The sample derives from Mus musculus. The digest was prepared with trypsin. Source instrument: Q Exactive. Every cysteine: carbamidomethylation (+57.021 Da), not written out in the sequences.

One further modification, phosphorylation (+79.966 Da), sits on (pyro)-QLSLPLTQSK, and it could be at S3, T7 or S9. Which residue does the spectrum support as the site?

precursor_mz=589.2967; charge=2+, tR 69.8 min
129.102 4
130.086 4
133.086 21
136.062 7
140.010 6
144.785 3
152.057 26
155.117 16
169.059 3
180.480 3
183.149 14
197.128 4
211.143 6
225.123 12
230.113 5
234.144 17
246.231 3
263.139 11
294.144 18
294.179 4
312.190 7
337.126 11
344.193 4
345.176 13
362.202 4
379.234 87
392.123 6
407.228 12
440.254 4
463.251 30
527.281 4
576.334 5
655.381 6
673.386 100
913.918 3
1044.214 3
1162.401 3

The peptide is (pyro)-QLS(ph)LPLTQSK; the site is S3. A fit to b3 at 392.123, y4 at 463.251 and y6 at 673.386 is obtained with S3 and not with T7. Fits S3, not S9: y2 at 234.144, y4 at 463.251 and y6 at 673.386.

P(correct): 99%
Explained peaks: y6 (673.386), y4 (463.251), b3-H3PO4 (294.144), y2 (234.144), LP-CO internal (183.149), y3-NH3 (345.176), b2 (225.123), b4-H3PO4 (407.228), PLT internal (312.190), LP internal (211.143), y6-H2O (655.381), b3 (392.123), y5 (576.334), TQ internal (230.113), PLT-H2O internal (294.179), a2 (197.128), y3 (362.202), y1-NH3 (130.086), PLTQS internal (527.281), y1-H2O (129.102), y3-H2O (344.193)